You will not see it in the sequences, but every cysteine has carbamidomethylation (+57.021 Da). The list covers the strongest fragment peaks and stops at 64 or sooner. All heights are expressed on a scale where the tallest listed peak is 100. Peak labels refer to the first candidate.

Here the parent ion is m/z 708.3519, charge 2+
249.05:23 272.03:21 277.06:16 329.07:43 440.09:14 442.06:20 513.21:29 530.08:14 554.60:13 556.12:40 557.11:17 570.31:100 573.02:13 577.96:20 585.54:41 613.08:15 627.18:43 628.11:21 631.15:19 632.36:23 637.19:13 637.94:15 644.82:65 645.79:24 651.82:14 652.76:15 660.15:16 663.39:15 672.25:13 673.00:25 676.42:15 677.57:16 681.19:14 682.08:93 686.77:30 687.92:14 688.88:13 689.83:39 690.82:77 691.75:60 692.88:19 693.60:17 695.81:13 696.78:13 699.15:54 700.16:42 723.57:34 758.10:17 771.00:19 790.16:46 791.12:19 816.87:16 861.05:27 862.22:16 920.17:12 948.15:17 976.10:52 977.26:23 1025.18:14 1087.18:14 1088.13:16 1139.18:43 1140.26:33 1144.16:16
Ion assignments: 272.03 y2+; 329.07 y3+; 442.06 y4+; 556.12 y5+; 627.18 y6+; 790.16 y7+; 976.10 y9+; 1139.18 y10+; 570.31 y10++; 651.82 y11++; 277.06 b2+; 440.09 b3+; 1087.18 b9+; 1144.16 b10+; 771.00 b6-H2O+; 249.05 a2+; 699.15 precursor-H2O++; 557.11 y5+ isotope; 628.11 y6+ isotope; 791.12 y7+ isotope; 977.26 y9+ isotope; 1140.26 y10+ isotope
Shortlist: {"LYYGEYANLGPR": "99%"}
PTMs: none
Theoretical neutral mass: 1414.6881 Da
Explained intensity: 40%
Cleavages seen: 9 of 11
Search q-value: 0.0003
Neutral mass: 1414.689 Da
Order taken from the database: G4-E5, P11-R12

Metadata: Proteolysis was carried out with trypsin. MS/MS fragmentation: CID. Expect fragment mass errors of up to 0.5 m/z.